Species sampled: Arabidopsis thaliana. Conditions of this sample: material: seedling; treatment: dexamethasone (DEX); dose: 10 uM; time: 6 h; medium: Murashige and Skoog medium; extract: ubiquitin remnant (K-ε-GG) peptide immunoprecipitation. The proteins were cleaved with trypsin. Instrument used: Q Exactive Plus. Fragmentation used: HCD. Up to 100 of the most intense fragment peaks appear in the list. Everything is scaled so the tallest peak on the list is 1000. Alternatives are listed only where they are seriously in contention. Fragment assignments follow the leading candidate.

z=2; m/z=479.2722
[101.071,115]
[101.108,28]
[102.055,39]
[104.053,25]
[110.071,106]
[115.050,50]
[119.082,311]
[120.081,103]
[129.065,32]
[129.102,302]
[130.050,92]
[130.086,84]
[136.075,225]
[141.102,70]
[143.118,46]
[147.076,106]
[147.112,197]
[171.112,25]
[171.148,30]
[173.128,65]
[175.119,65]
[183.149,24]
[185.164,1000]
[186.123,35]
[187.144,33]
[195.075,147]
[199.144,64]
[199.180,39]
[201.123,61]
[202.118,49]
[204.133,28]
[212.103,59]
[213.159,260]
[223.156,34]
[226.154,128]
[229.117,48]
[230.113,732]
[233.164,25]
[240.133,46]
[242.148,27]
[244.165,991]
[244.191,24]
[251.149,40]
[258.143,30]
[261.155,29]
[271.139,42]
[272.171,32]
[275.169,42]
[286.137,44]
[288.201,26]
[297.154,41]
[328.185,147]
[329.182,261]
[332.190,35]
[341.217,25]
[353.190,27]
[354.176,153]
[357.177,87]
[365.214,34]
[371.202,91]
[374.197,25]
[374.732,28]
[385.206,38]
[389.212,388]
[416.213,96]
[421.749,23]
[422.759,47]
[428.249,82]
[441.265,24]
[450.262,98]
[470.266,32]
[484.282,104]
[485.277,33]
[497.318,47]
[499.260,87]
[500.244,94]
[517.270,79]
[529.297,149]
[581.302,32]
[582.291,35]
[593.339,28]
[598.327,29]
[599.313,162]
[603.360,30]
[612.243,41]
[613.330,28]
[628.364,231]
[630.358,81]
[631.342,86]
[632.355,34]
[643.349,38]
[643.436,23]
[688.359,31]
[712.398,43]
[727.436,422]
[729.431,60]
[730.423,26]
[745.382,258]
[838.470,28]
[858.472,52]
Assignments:
147.076	y1 +Q
389.212	y2 +K[GG]
517.270	y3 +Q
630.358	y4 +L
745.382	y5 +D
858.472	y6 +I
213.159	b2 +VI
328.185	b3 +D
441.265	b4 +L
129.065	y1-H2O
130.050	y1-NH3
371.202	y2-H2O
499.260	y3-H2O
500.244	y3-NH3
613.330	y4-NH3
185.164	a2
470.266	p-H2O 2+
357.177	internal-DLQ
484.282	internal-LQK[GG]
599.313	internal-DLQK[GG]
101.071	imm Q
Best hit: VIDLQK[GG]Q [99%]
Formula: C41H72N12O14; Mass error: +0.8 ppm; Explained intensity: 32%; Stretches of unproven order: none